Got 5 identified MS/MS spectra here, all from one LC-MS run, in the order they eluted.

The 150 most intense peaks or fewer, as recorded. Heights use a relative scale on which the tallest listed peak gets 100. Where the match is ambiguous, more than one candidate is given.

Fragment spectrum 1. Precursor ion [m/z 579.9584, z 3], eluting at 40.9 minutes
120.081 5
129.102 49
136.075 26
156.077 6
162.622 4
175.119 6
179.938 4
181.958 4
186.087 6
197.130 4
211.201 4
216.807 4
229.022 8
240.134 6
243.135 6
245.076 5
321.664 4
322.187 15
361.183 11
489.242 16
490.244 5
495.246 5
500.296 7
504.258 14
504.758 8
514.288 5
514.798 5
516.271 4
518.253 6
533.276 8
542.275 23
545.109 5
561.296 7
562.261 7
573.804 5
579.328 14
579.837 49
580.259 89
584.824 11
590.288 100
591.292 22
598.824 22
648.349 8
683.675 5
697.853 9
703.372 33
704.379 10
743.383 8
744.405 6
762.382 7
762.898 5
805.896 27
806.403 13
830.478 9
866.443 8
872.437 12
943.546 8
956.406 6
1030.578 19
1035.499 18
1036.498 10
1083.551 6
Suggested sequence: KEKEIDEYITQARD (90%)
Share of listed intensity explained: 34%
Interpreted peaks: 136.075 imm(Y); 240.134 b2-H2O; 361.183 y3; 489.242 y4; 490.244 y4+i; 518.253 b8²⁺; 590.288 y5; 591.292 y5+i; 703.372 y6; 704.379 y6+i; 866.443 y7; 872.437 b7; 1035.499 b8; 1036.498 b8+i

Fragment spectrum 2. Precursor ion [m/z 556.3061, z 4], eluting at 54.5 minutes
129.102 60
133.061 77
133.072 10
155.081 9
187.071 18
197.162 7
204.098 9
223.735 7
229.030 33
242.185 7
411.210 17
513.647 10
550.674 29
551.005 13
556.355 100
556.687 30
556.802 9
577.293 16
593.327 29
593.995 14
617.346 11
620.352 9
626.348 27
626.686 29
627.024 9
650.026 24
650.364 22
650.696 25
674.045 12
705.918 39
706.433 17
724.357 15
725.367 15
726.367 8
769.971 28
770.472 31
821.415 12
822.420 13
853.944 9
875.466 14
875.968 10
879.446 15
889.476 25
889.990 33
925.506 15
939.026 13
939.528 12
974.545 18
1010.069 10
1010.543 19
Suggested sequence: KLTPQGQRDLDRIAGQVAAAN (90%)
Share of listed intensity explained: 34%
Interpreted peaks: 133.061 y1; 187.071 y2-NH3; 204.098 y2; 242.185 b2; 593.327 b16³⁺; 626.348 b17³⁺; 626.686 b17³⁺+i; 627.024 b17³⁺+2i; 650.026 b18³⁺; 650.364 b18³⁺+i; 650.696 b18³⁺+2i; 889.476 b16²⁺; 939.026 b17²⁺; 939.528 b17²⁺+i; 974.545 b18²⁺; 1010.069 b19²⁺

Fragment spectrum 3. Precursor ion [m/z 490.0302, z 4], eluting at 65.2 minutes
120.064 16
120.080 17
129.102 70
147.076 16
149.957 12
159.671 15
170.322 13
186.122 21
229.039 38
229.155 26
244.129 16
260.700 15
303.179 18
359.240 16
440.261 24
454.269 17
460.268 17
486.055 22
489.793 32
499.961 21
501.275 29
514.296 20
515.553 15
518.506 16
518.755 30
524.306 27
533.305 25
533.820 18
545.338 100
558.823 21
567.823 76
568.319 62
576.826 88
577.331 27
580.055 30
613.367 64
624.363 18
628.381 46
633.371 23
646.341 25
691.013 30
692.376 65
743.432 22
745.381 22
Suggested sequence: KPQGRVVNVSSIM[Oxidation]SVRAL (90%)
Share of listed intensity explained: 40%
Interpreted peaks: 359.240 y3; 440.261 b8²⁺; 524.306 b10-H2O²⁺; 533.305 b10²⁺; 545.338 y5; 567.823 b11-H2O²⁺; 576.826 b11²⁺; 577.331 b11²⁺+i; 624.363 b12-H2O²⁺; 628.381 y6-CH4SO; 633.371 b12²⁺; 692.376 y6

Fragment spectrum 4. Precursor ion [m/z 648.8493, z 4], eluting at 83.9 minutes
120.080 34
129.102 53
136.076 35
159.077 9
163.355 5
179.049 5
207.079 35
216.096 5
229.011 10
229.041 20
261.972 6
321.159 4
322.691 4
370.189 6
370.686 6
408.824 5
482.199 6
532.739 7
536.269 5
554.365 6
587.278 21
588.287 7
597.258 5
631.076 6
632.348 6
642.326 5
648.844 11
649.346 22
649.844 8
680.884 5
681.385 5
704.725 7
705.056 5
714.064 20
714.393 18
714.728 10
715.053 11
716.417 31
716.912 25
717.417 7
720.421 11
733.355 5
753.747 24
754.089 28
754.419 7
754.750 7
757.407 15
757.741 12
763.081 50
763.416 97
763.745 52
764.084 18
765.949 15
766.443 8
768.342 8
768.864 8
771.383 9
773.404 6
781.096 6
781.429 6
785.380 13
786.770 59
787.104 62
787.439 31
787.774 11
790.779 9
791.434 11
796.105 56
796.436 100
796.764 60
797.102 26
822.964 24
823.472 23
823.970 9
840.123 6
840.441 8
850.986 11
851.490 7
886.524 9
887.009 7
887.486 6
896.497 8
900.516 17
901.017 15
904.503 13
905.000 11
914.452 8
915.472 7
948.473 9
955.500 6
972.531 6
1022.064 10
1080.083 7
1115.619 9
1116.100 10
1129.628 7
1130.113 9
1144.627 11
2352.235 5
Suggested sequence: KSQGGEPTYNVAVGRAGRVLVFVMG (90%)
Share of listed intensity explained: 52%
Interpreted peaks: 120.080 imm(F); 136.076 imm(Y); 207.079 y2; 587.278 b6; 588.287 b6+i; 648.844 p⁴⁺; 714.064 b21³⁺; 714.393 b21³⁺+i; 714.728 b21³⁺+2i; 716.417 y14²⁺; 716.912 y14²⁺+i; 717.417 y14²⁺+2i; 763.081 b22³⁺; 763.416 b22³⁺+i; 763.745 b22³⁺+2i; 764.084 b22³⁺+3i; 765.949 y15²⁺; 785.380 b8; 796.105 b23³⁺; 796.436 b23³⁺+i; 796.764 b23³⁺+2i; 797.102 b23³⁺+3i; 822.964 y16²⁺; 823.472 y16²⁺+i; 823.970 y16²⁺+2i; 904.503 y17²⁺; 905.000 y17²⁺+i; 955.500 b19-H2O²⁺; 1116.100 y22-H2O²⁺

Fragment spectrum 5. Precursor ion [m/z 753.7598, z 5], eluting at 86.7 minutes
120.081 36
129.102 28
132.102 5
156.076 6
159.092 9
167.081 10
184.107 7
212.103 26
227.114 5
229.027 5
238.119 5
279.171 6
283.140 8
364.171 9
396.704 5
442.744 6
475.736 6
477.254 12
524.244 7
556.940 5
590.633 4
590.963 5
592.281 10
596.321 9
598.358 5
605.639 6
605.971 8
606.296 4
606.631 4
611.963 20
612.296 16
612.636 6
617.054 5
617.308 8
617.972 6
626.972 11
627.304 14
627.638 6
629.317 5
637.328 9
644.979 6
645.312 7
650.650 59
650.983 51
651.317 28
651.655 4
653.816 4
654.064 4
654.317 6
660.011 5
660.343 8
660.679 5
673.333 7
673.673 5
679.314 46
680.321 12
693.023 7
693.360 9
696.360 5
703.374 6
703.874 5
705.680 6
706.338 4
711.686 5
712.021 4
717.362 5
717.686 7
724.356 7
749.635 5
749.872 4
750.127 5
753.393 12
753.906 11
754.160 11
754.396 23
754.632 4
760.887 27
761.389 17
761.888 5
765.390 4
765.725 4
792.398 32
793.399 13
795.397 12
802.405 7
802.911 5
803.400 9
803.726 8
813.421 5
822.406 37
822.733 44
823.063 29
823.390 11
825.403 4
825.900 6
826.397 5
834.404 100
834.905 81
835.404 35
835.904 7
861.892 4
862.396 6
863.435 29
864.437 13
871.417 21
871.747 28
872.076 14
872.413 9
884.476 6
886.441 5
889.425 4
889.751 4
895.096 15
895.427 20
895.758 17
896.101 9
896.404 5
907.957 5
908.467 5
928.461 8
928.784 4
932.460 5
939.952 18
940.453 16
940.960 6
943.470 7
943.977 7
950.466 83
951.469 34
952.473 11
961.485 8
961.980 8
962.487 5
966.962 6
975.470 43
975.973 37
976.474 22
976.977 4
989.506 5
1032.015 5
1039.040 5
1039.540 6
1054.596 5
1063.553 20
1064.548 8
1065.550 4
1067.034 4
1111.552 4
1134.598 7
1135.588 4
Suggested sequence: KADRAGVLAGHDNRVSC[Carbamidomethyl]LGVTDDGM[Oxidation]AVATGSWDSFL (90%)
Share of listed intensity explained: 19%
Interpreted peaks: 120.081 imm(F); 132.102 y1; 159.092 imm(W); 279.171 y2; 596.321 b12²⁺; 660.011 b19³⁺; 660.343 b19³⁺+i; 660.679 b19³⁺+2i; 693.023 b20³⁺; 693.360 b20³⁺+i; 803.400 b23³⁺; 822.406 b24³⁺; 822.733 b24³⁺+i; 823.063 b24³⁺+2i; 823.390 b24³⁺+3i; 871.417 b25³⁺; 871.747 b25³⁺+i; 872.076 b25³⁺+2i; 872.413 b25³⁺+3i; 895.096 b26³⁺; 895.427 b26³⁺+i; 895.758 b26³⁺+2i; 989.506 b19²⁺; 1039.040 b20²⁺; 1039.540 b20²⁺+i
Likely also present: KVADALTNAVAHVDDM[Oxidation]PNALSALSDLHAH (4+, m/z 753.87): 156.076 y1; 227.114 y2; 364.171 y3; 592.281 y5; 598.358 b6; 679.314 y6; 792.398 y7; 863.435 y8; 950.466 y9; 1054.596 b11; 1063.553 y10; 1134.598 y11

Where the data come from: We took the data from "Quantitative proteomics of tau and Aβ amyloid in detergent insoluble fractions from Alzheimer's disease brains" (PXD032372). The material is from Homo sapiens. Conditions of this sample: material: frontal cortex; clinical group: Alzheimer's disease. The proteins were cleaved with Lys-N. The instrument in this experiment was Orbitrap Eclipse; ions were fragmented by HCD.